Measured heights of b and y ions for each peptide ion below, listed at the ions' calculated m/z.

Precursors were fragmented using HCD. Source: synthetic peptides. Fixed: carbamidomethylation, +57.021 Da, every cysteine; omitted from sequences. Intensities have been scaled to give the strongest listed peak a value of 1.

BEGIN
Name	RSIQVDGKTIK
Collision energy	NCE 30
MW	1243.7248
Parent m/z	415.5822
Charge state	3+
147.113;0.27 y_1, 243.145;0.18 b_4++, 244.140;0.10 b_2, 245.173;0.01 y_4++
260.197;0.06 y_2, 273.684;0.32 y_5++, 331.198;0.11 y_6++, 357.224;0.93 b_3
361.245;0.21 y_3, 380.732;0.03 y_7++, 485.283;1.00 b_4, 489.340;0.03 y_4
493.275;0.10 b_9++, 546.361;0.34 y_5, 549.817;0.03 b_10++, 584.352;0.10 b_5
661.388;0.59 y_6, 699.378;0.16 b_6, 756.400;0.04 b_7, 760.456;0.21 y_7
884.495;0.02 b_8, 888.515;0.01 y_8
END

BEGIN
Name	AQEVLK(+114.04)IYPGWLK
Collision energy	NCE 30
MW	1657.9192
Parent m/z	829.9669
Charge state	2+
147.113;0.09 y_1, 200.103;0.47 b_2, 260.197;0.13 y_2, 329.146;0.64 b_3
428.214;0.30 b_4, 446.276;0.05 y_3, 503.298;0.06 y_4, 541.298;0.12 b_5
559.821;0.05 y_8++, 600.350;1.00 y_5, 616.364;0.15 y_9++, 665.898;0.05 y_10++
730.419;0.06 y_11++, 763.414;0.68 y_6, 783.436;0.14 b_6, 876.498;0.48 y_7
896.520;0.11 b_7, 1059.583;0.08 b_8, 1118.636;0.46 y_8, 1213.658;0.02 b_10
1231.720;0.41 y_9, 1330.788;0.17 y_10, 1399.737;0.02 b_11, 1459.831;0.12 y_11
END

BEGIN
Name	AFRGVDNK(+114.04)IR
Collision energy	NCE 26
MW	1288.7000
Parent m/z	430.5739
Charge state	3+
175.119;0.44 y_1, 265.674;0.12 y_3++, 288.203;1.00 y_2, 322.696;0.07 y_4++
380.209;0.05 y_5++, 501.759;0.17 b_8++, 530.341;0.26 y_3, 531.304;0.20 b_5
536.305;0.16 y_8++, 609.839;0.20 y_9++, 644.384;0.17 y_4, 646.331;0.41 b_6
759.411;0.13 y_5, 760.374;0.18 b_7
END

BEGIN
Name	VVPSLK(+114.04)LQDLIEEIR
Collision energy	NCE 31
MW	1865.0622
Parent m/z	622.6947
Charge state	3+
175.119;0.06 y_1, 199.144;0.26 b_2, 288.203;0.10 y_2, 330.190;0.04 y_5++
386.732;0.01 y_6++, 417.246;0.10 y_3, 546.288;0.49 y_4, 659.372;0.40 y_5
685.886;0.05 y_10++, 742.428;0.07 y_11++, 772.456;0.11 y_6, 785.944;0.04 y_12++
834.470;1.00 y_13++, 887.483;0.17 y_7, 1015.542;0.10 y_8, 1128.626;0.10 y_9
1370.764;0.02 y_10
END

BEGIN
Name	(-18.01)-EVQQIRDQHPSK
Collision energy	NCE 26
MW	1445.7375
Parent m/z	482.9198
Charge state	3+
147.113;0.06 y_1, 211.108;0.22 b_2, 234.145;0.05 y_2, 234.632;0.03 y_4++
298.661;0.09 y_5++, 331.198;0.45 y_3, 339.166;0.38 b_3, 426.222;0.01 b_7++
434.225;0.49 y_7++, 467.225;0.12 b_4, 468.257;0.04 y_4, 490.767;0.68 y_8++
554.797;1.00 y_9++, 558.781;0.08 b_9++, 580.309;0.02 b_5, 596.315;0.04 y_5
618.826;0.45 y_10++, 650.823;0.02 b_11++, 711.342;0.03 y_6, 851.437;0.09 b_7
979.496;0.04 b_8
END